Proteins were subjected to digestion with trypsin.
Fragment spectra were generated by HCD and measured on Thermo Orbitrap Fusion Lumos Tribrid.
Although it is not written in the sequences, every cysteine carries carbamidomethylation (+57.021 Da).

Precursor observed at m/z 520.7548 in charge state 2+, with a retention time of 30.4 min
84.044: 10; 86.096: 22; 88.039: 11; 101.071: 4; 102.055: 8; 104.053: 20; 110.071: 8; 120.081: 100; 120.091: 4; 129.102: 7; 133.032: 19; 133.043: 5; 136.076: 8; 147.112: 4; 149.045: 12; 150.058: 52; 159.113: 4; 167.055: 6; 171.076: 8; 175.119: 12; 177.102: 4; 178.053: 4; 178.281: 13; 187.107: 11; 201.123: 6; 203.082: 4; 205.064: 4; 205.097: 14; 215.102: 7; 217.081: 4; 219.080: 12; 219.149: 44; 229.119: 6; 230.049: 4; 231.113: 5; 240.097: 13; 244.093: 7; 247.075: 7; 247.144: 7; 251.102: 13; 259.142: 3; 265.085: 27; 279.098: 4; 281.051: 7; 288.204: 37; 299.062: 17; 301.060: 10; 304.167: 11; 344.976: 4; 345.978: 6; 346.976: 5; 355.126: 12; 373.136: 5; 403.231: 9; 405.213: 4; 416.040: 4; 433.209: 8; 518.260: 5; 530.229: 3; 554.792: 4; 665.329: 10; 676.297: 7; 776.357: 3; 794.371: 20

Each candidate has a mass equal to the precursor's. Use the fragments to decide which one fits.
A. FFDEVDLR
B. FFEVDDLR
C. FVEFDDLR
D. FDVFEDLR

Option C. Number of matched b and y ions: 3 for A, 4 for B, 7 for C and 3 for D.

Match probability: 99%
Matched peaks:
Imm-E-H2O 84.044
Imm-L/I 86.096
Imm-D 88.039
Imm-E 102.055
Imm-F 120.081
y1 175.119
a2 219.149
b2 247.144
y2 288.204
y3 403.231
y4 518.260
y5 665.329
y6-H2O 776.357
y6 794.371